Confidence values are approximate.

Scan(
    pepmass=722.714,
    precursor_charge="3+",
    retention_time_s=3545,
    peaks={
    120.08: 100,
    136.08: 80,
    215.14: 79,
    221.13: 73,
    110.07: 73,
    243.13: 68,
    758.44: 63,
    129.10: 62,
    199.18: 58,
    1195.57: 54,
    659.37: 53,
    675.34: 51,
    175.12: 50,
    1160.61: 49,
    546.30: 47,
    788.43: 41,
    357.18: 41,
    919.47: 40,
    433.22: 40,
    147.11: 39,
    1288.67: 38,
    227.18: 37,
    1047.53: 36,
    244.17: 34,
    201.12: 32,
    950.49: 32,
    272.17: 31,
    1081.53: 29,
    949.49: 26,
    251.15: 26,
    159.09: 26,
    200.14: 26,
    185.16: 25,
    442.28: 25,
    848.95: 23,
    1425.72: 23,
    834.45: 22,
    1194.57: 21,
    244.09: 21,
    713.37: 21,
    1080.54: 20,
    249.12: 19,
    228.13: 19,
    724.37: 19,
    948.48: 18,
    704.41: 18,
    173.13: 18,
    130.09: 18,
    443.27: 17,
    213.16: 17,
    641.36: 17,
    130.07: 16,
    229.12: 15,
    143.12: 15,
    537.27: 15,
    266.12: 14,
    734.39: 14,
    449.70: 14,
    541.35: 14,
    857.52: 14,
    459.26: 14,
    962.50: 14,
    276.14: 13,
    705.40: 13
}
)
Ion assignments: 110.07 is imm. H | 175.12 is y1 | 215.14 is a2 | 243.13 is b2 | 357.18 is b3 | 433.22 is y4 | 546.30 is y5 | 675.34 is y6 | 713.37 is y12++ | 788.43 is y7 | 848.95 is y15++ | 919.47 is y8 | 962.50 is y17++ | 1047.53 is y9 | 1160.61 is y10 | 1288.67 is y11 | 1425.72 is y12
Proposed peptide: IENIGTLHQLQMLELGSNR
Confidence: almost certain, 99%
Mods: none
Chemical formula: C92H156N28O30S
Calculated monoisotopic mass: 2165.1263 Da
Explained intensity: 35%
Source protein: Protein phosphatase 1 regulatory subunit 7 (PPP1R7, A0A5F9D5S4)
Neutral mass: 2165.120 Da
Probably co-isolated: TFNMDEYVGLPR/2 at m/z 721.34, with 249.12 is b2 | 272.17 is y2 | 442.28 is y4 | 541.35 is y5 | 704.41 is y6 | 948.48 is y8

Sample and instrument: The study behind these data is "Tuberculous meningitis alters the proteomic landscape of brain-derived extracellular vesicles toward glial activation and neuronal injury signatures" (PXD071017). Source species: Oryctolagus cuniculus. The sample: material: brain-derived extracellular vesicles. Enzyme used for proteolysis: trypsin. Mass spectrometer: Orbitrap Exploris 240.